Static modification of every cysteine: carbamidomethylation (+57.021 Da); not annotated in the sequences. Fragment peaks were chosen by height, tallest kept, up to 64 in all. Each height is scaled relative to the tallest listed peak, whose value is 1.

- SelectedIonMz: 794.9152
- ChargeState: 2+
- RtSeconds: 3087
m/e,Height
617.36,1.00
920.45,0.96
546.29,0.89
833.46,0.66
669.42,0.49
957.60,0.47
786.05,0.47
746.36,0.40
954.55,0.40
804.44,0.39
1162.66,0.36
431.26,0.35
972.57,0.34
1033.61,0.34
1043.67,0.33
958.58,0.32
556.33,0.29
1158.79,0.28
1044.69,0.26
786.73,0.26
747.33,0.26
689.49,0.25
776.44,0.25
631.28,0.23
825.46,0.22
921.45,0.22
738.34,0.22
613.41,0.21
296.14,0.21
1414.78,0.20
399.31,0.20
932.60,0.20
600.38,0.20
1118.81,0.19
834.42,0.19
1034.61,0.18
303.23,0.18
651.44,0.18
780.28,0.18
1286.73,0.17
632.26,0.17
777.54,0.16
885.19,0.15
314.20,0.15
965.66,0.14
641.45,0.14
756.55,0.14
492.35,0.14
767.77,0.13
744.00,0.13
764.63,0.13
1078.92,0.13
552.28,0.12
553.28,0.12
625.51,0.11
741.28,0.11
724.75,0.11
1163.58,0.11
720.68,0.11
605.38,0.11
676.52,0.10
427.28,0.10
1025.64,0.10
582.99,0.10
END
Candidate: VTLIELSSEADQQR
Estimated confidence: confident, 99%
PTMs: none
Formula: C66H113N19O26
Matched intensity: 64%
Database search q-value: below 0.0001
Observed mass: 1587.816 Da
Order not fixed by the main ion series: V1-L3
Peak labels: 303.23 (y2); 431.26 (y3); 546.29 (y4); 617.36 (y5); 746.36 (y6); 833.46 (y7); 920.45 (y8); 1033.61 (y9); 1162.66 (y10); 314.20 (b3); 427.28 (b4); 556.33 (b5); 669.42 (b6); 756.55 (b7); 972.57 (b9); 1043.67 (b10); 1286.73 (b12); 1414.78 (b13); 600.38 (y5-NH3); 296.14 (b3-H2O); 651.44 (b6-H2O); 825.46 (b8-H2O); 954.55 (b9-H2O); 1025.64 (b10-H2O); 399.31 (a4); 641.45 (a6); 786.05 (precursor-H2O^2); 834.42 (y7 M+1); 921.45 (y8 M+1); 1034.61 (y9 M+1); 1044.69 (b10 M+1); 1163.58 (y10 M+1)

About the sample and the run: The sample was prepared from Cutibacterium granulosum DSM 20700. Enzyme: trypsin. Which instrument and fragmentation? Orbitrap Fusion Lumos and CID. MS2 resolution: low (0.5 m/z tolerance).